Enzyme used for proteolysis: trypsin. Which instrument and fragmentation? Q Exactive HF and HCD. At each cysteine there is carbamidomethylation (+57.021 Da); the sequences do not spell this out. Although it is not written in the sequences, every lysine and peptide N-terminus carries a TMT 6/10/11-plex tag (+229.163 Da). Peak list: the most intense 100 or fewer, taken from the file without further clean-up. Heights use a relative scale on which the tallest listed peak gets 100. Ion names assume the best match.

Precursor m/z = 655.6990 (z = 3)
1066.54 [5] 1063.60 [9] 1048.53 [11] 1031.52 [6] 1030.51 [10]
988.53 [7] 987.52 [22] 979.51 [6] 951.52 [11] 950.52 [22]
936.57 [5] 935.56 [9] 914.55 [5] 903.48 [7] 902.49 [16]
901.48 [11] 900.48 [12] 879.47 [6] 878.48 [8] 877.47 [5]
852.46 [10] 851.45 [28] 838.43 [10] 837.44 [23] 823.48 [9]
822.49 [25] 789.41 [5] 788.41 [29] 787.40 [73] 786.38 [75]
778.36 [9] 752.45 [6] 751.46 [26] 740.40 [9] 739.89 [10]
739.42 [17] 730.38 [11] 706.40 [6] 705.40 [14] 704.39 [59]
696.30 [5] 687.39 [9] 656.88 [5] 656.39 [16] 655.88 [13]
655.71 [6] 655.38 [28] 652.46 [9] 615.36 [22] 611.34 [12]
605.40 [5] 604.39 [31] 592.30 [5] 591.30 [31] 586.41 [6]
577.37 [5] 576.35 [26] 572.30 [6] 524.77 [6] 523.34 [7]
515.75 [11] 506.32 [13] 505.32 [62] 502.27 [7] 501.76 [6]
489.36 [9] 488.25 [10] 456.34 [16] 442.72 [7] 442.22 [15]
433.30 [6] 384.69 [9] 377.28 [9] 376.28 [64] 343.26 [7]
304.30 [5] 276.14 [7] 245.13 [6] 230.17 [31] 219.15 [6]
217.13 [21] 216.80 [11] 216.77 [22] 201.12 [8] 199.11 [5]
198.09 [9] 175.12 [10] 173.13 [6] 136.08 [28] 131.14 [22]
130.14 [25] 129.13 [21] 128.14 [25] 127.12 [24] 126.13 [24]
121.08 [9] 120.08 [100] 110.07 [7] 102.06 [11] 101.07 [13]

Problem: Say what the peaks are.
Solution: 376.28 = y1, 505.32 = y2, 604.39 = y3, 751.46 = y4, 822.49 = y5, 739.42 = y11++, 488.25 = b2, 786.38 = b5, 1030.51 = b7, 102.06 = imm. E, 120.08 = imm. F, 230.17 = whole tag, 126.13 = reporter ion, 127.12 = reporter ion, 128.14 = reporter ion, 129.13 = reporter ion, 130.14 = reporter ion, 131.14 = reporter ion, 121.08 = imm. F iso1, 377.28 = y1 iso1, 506.32 = y2 iso1, 605.40 = y3 iso1, 1031.52 = b7 iso1

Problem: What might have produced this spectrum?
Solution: EEPSNPFLAFVEK
Certainty: 99%
Probable co-eluting peptide: MTELFQSLGDLNNVR/3 at m/z 656.02, with 175.12 = y1, 502.27 = y4, 591.30 = b3, 615.36 = y5, 704.39 = b4, 730.38 = y6, 851.45 = b5, 979.51 = b6, 987.52 = y9